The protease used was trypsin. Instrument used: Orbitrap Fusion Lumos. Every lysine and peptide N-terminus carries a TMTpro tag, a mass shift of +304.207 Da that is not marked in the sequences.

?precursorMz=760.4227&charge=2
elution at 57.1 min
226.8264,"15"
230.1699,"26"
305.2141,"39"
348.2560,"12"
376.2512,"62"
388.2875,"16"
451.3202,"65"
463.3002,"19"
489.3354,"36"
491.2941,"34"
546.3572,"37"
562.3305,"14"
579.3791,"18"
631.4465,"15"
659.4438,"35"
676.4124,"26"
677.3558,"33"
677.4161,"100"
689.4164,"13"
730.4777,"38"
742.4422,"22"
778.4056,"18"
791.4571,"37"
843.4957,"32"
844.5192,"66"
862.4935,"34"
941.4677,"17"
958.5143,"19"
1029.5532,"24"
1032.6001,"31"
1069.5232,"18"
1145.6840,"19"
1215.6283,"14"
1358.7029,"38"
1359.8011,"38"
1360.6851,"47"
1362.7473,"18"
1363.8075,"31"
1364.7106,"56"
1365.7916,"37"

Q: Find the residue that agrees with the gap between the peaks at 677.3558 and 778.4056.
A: Peak-to-peak difference 101.0498; matches threonine (T), residue mass 101.0477.

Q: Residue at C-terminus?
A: K, lysine.

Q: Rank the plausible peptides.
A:
1) WADTYQK 99%

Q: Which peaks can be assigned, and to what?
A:
451.3202 → y1
579.3791 → y2
742.4422 → y3
843.4957 → y4
958.5143 → y5
1029.5532 → y6
491.2941 → b1
562.3305 → b2
677.3558 → b3
778.4056 → b4
941.4677 → b5
1069.5232 → b6
463.3002 → a1
305.2141 → whole tag
Probably co-isolated: AIGIANPEK (2+), giving b2 489.3354, b3 546.3572, b4 659.4438, y3 677.4161, b5 730.4777, y4 791.4571, b6 844.5192, y5 862.4935, y7 1032.6001, y8 1145.6840